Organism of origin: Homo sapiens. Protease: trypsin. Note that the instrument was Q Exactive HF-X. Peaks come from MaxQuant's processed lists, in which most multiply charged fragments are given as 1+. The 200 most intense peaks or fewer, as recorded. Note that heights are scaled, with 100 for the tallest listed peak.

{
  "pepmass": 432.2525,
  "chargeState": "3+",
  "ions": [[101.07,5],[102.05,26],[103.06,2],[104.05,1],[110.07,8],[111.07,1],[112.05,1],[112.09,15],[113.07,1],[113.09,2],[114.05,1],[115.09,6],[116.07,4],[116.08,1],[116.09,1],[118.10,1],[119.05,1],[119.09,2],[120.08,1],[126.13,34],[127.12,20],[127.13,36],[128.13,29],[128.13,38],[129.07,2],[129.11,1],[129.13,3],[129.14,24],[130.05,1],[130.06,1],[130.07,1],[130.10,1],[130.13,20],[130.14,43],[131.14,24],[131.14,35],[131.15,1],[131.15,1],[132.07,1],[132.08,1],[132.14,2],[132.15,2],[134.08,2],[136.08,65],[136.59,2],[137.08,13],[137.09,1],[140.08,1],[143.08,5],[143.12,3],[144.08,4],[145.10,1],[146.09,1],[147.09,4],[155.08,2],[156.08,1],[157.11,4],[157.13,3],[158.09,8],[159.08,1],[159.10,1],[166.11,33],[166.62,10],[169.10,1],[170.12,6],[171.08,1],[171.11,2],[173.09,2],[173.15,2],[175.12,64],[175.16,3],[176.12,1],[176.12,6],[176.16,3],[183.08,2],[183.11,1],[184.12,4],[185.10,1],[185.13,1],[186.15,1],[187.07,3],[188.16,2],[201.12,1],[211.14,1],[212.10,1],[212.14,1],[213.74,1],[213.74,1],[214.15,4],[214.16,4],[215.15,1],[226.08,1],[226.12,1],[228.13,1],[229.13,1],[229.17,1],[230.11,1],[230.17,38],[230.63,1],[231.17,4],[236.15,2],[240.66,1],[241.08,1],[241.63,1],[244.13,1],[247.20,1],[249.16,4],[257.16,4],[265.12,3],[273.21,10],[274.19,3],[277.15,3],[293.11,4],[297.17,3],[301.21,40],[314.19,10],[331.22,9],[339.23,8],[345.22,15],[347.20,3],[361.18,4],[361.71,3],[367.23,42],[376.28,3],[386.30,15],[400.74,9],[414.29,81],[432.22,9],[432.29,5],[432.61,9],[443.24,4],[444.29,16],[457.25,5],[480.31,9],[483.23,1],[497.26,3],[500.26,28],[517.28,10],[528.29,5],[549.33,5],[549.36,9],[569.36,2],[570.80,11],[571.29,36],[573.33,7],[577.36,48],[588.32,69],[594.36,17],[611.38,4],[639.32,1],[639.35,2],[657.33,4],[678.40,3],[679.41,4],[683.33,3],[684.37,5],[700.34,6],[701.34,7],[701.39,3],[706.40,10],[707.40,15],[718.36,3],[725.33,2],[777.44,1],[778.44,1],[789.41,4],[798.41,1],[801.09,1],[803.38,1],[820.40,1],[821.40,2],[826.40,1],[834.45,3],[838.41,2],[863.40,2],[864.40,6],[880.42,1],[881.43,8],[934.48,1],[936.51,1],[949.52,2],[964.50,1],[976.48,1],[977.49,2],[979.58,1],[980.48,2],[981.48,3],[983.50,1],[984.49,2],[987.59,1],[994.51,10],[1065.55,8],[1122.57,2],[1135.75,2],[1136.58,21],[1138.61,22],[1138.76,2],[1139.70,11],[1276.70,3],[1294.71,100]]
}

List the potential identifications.
(+229.16)-HLNQEVAVR
Confidence: near certain

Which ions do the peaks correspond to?
- 175.12: y1
- 274.19: y2
- 345.22: y3
- 444.29: y4
- 573.33: y5
- 701.39: y6
- 367.23: b1
- 184.12: b1++
- 480.31: b2
- 240.66: b2++
- 594.36: b3
- 361.71: b4++
- 157.11: y1-H2O
- 158.09: y1-NH3
- 257.16: y2-NH3
- 684.37: y6-NH3
- 798.41: y7-NH3
- 339.23: a1
- 101.07: Q immonium
- 102.05: E immonium
- 110.07: H immonium
- 112.09: R-NH3 immonium
- 129.11: R immonium
- 230.17: whole tag
- 126.13: tag reporter
- 127.12: tag reporter
- 127.13: tag reporter
- 128.13: tag reporter
- 128.13: tag reporter
- 129.13: tag reporter
- 129.14: tag reporter
- 130.13: tag reporter
- 130.14: tag reporter
- 131.14: tag reporter
- 131.14: tag reporter
- 131.15: tag reporter
- 131.15: tag reporter
- 103.06: E immonium M+1
- 111.07: H immonium M+1
- 113.09: R-NH3 immonium M+1
- 159.10: y1-NH3 M+1
- 176.12: y1 M+1
- 231.17: whole tag M+1

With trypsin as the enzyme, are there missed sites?
The peptide contains none.